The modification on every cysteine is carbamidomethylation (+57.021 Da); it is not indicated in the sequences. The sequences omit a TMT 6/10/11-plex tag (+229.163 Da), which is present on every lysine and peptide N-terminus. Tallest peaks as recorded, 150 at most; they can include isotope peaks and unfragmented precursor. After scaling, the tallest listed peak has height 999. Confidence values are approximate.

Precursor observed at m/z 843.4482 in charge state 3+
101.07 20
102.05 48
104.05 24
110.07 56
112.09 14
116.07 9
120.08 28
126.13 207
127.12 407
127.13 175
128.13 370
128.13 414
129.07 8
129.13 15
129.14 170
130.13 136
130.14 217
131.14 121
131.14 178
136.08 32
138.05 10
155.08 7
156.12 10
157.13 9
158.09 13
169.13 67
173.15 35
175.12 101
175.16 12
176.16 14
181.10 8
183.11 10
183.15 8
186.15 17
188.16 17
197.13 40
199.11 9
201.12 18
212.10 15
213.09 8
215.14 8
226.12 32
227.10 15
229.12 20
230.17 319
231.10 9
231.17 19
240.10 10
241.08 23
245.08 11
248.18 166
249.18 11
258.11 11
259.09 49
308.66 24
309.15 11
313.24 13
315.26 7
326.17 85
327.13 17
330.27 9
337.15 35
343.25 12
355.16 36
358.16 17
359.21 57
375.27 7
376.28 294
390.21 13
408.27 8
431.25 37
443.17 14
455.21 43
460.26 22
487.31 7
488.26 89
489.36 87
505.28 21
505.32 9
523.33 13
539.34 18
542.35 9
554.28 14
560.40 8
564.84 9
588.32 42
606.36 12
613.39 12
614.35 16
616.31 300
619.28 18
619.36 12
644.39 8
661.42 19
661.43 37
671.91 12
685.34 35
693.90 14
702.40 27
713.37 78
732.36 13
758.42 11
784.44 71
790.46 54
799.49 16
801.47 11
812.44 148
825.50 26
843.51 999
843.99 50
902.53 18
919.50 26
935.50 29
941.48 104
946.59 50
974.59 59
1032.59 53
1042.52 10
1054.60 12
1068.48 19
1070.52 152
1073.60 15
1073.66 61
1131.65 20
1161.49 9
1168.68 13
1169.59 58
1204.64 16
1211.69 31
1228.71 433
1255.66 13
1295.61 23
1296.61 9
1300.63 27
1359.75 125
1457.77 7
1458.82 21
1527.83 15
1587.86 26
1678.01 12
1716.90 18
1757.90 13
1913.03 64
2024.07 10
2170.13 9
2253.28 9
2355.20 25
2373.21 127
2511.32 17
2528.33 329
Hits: {"EEQPVEEVMPVLEEKER": "confident, 99%"}
Modified residues: only the fixed ones | Chemical formula: C104[13C]8H184N24[15N]2O37S | Precursor error: -0.7 ppm | Bonds covered: 15 of 16 | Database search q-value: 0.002 | Source protein: Staphylococcal nuclease domain-containing protein 1 (SND1, Q7KZF4) | Peptide ends: one end was not made by the enzyme | Order taken from the database: K15-E16
Fragment annotation:
175.12	y1
661.42	y3
790.46	y4
919.50	y5
460.26	y5^2
1032.59	y6
1131.65	y7
1228.71	y8
1359.75	y9
1458.82	y10
1587.86	y11
1716.90	y12
1913.03	y14
2170.13	y16
359.21	b1
488.26	b2
616.31	b3
713.37	b4
812.44	b5
941.48	b6
1070.52	b7
1169.59	b8
1300.63	b9
158.09	y1-NH3
644.39	y3-NH3
1211.69	y8-NH3
2024.07	y15-NH3
588.32	a3
784.44	a5
2528.33	prec
169.13	int PV-CO
197.13	int PV
201.12	int VE-CO
226.12	int QP
229.12	int VE
231.10	int EE-CO
240.10	int EQ-H2O
241.08	int EE-H2O
258.11	int EQ
259.09	int EE
337.15	int EQP-H2O
355.16	int EQP
358.16	int VEE
455.21	int PVEE
487.31	int EK
554.28	int PVEEV
101.07	Imm-Q
102.05	Imm-E
104.05	Imm-M
112.09	Imm-R-NH3
230.17	cleaved tag
126.13	tag reporter
127.12	tag reporter
127.13	tag reporter
128.13	tag reporter
128.13	tag reporter
129.13	tag reporter
129.14	tag reporter
130.13	tag reporter
130.14	tag reporter
131.14	tag reporter
131.14	tag reporter
231.17	cleaved tag M+1

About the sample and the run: The specimen is from Homo sapiens. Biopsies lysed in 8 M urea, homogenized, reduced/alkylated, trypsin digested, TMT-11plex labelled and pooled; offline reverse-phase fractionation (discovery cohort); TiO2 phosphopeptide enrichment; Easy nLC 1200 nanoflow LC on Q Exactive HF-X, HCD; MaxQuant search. Sample conditions: material: esophageal biopsy; multiplexed: Barrett's esophagus, paired adjacent normal and non-Barrett's control biopsies. Proteins were cut into peptides with trypsin. Instrument: Q Exactive HF-X. These are deconvoluted peaks, so an ion of higher charge, the precursor included, can appear at its 1+ m/z.